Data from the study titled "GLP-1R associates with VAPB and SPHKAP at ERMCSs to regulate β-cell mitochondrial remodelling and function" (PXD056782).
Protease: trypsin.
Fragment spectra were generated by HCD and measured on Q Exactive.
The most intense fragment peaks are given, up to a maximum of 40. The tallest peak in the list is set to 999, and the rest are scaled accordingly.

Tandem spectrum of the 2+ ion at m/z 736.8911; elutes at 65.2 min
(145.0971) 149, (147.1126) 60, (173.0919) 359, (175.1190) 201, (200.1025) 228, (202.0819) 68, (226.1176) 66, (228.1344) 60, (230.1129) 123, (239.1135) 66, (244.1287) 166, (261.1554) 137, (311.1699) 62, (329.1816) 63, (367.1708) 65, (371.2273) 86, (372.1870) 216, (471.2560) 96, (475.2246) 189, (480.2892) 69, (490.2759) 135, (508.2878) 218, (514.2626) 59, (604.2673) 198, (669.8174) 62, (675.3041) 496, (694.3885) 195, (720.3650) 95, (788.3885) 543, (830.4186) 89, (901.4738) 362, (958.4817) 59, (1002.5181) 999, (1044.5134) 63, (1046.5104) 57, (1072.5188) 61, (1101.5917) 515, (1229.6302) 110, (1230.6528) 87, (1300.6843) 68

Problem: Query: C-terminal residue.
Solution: Arginine, written R.

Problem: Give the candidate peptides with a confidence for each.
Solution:
  TAAQVTLLAEQGDR - 0.99

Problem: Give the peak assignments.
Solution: {"a(2)": 145.10, "b(2)": 173.09, "y(1)": 175.12, "int(AQ)": 200.10, "b(3)-H2O": 226.12, "int(QV)": 228.13, "b(3)": 244.13, "int(QVT-H2O)": 311.17, "int(QVT)": 329.18, "b(4)": 372.19, "b(5)": 471.26, "y(4)": 475.22, "y(5)": 604.27, "y(6)": 675.30, "y(7)": 788.39, "y(8)": 901.47, "y(9)": 1002.52, "y(10)": 1101.59, "y(12)": 1300.68}

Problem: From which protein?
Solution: Kinesin-like protein KIFC1 (Kifc1, Q5XI63), residues 296 to 309.

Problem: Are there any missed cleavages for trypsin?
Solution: No.